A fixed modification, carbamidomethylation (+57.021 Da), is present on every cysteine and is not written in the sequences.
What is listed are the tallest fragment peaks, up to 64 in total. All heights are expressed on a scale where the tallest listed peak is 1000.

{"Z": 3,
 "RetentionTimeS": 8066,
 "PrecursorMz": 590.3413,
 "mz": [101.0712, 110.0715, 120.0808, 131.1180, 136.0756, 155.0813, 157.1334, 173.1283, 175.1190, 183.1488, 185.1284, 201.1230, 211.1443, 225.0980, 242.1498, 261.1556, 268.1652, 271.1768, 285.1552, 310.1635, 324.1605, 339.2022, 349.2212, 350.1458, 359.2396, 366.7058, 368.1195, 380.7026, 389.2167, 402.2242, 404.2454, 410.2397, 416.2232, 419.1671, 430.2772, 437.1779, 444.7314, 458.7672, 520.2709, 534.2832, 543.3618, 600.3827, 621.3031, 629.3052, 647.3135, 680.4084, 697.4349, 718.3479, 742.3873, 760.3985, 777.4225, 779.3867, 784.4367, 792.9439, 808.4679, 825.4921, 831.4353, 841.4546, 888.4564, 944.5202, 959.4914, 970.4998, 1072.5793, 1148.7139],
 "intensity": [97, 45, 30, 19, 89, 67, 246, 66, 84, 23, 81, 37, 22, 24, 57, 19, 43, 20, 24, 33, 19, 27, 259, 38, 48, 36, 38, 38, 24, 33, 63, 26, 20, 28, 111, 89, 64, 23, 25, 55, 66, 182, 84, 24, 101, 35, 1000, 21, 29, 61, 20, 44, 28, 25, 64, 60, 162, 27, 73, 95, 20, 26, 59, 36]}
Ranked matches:
1. ALPDHSPLLQPGLAALR [0.99]
Molecular formula: C80H133N23O22 | Calculated monoisotopic mass: 1767.9996 Da | Cleavages seen: 11 of 16 | Source protein: Alpha-tocopherol transfer protein (TTPA, P49638) | Organism: Homo sapiens
Assignments: {"imm. Q": 101.0712, "imm. H": 110.0715, "internal PG": 155.0813, "a2": 157.1334, "y1": 175.1190, "internal LP-CO": 183.1488, "b2": 185.1284, "internal LP": 211.1443, "internal HS": 225.0980, "internal LQ": 242.1498, "internal PGL": 268.1652, "y2-NH3": 271.1768, "internal LQP": 339.2022, "y7²⁺": 349.2212, "internal PDH": 350.1458, "y3": 359.2396, "internal PGLAA": 410.2397, "b8²⁺": 416.2232, "y4": 430.2772, "internal PDHS": 437.1779, "y5": 543.3618, "y6": 600.3827, "b6": 621.3031, "internal PDHSPL": 647.3135, "y7-NH3": 680.4084, "y7": 697.4349, "b7": 718.3479, "y15-NH3²⁺": 784.4367, "y15²⁺": 792.9439, "y8-NH3": 808.4679, "y8": 825.4921, "b8": 831.4353, "b9": 944.5202, "b10": 1072.5793, "y11": 1148.7139}

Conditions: The sample was prepared from Homo sapiens. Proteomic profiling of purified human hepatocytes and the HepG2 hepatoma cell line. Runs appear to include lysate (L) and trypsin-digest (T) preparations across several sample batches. The fragmentation method was HCD.